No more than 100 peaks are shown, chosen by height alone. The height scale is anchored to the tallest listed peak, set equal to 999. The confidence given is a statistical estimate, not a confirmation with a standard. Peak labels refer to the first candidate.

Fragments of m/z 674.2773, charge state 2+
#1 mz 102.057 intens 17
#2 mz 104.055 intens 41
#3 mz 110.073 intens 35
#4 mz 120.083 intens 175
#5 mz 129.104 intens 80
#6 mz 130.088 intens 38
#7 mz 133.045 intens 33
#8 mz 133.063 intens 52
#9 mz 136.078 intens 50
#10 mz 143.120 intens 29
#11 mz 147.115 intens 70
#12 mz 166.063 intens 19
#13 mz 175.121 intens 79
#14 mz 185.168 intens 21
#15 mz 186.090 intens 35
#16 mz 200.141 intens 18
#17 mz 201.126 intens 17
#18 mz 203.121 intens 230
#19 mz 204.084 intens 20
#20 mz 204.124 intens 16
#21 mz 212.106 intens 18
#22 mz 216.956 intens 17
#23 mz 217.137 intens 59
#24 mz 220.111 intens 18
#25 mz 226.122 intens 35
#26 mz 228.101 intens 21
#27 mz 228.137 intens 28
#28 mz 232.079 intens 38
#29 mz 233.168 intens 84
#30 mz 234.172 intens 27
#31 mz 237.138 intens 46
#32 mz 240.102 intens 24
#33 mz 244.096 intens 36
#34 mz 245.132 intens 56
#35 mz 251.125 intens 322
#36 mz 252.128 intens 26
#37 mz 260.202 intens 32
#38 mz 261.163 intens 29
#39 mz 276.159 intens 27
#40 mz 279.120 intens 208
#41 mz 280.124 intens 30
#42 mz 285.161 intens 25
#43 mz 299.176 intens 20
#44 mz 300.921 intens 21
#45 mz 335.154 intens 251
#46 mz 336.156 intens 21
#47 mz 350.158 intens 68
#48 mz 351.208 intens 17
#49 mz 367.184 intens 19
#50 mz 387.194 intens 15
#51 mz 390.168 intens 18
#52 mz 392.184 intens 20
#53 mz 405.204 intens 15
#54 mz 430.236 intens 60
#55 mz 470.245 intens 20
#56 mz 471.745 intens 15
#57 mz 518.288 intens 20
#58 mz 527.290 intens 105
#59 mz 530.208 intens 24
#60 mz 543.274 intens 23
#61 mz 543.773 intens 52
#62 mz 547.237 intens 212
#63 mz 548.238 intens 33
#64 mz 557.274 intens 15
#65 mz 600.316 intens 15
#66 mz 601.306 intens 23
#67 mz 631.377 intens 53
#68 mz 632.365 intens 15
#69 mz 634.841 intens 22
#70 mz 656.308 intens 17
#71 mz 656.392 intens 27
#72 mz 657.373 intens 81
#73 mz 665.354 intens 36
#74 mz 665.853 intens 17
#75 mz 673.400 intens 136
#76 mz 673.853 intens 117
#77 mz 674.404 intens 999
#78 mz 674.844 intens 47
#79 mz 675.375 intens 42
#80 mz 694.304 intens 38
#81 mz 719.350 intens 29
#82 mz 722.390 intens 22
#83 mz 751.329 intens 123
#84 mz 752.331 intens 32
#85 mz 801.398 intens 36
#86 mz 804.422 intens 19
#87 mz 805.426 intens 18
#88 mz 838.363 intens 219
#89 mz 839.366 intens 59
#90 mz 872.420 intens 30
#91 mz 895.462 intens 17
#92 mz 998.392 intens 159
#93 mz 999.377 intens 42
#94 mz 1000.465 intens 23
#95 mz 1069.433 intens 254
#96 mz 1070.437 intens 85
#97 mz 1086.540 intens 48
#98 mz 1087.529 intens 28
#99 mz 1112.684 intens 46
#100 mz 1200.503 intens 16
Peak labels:
- 175.12: y1
- 335.15: y2
- 547.24: y4
- 694.30: y5
- 751.33: y6
- 838.36: y7
- 998.39: y8
- 1069.43: y9
- 279.12: b2
- 350.16: b3
- 530.21: y4-NH3
- 251.13: a2
- 204.08: int(AC[Carbamidomethyl]-CO)
- 217.14: int(FP-CO)
- 232.08: int(AC[Carbamidomethyl])
- 245.13: int(FP)
- 104.06: imm M
- 120.08: imm F
- 133.05: imm C(cam)
- 252.13: a2 isotope
- 280.12: b2 isotope
- 336.16: y2 isotope
- 548.24: y4 isotope
- 752.33: y6 isotope
- 839.37: y7 isotope
- 1070.44: y9 isotope
Putative IDs:
* FMAC[Carbamidomethyl]SGFPDC[Carbamidomethyl]R | confident, 99%
Modifications: carbamidomethylation on C4 and carbamidomethylation on C10
Molecular formula: C56H82N16O17S3
Theoretical neutral mass: 1346.5206 Da
Share of listed intensity explained: 42%
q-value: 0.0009
Protein: DNA topoisomerase 1 (topA, A0A1D2KVS2)
Residues: 596-606
Organism: Brochothrix thermosphacta
Precursor neutral mass: 1346.540 Da
Stretches of unproven order: F1-M2, P8-D9

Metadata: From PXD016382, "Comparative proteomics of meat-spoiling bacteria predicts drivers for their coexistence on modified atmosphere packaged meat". Sample details: material: bacterial cells; medium: meat simulation medium; time: exponential growth phase. The digest was prepared with trypsin. The instrument was Q Exactive HF-X, and the fragmentation method was HCD.